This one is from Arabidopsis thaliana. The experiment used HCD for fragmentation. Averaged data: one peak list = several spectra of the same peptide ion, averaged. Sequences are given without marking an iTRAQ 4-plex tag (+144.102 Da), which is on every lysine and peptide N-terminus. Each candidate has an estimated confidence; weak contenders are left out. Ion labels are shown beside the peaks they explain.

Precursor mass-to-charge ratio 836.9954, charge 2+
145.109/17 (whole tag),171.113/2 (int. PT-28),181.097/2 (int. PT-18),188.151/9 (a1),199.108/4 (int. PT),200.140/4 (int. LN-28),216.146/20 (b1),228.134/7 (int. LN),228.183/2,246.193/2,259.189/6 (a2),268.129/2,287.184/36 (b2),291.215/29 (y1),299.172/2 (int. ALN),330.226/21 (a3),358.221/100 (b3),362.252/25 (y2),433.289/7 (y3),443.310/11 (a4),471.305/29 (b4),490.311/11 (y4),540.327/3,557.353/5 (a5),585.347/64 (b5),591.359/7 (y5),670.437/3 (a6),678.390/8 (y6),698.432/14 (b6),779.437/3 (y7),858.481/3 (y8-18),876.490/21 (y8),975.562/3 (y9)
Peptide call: AAALNIVPTSTGAAK (confident)
PTMs: only the fixed ones; Molecular formula: C68[13C]6H129N19[15N]2O22; Calculated monoisotopic mass: 1671.9763 Da; Intensity explained: 98%; Bonds covered: 14 of 14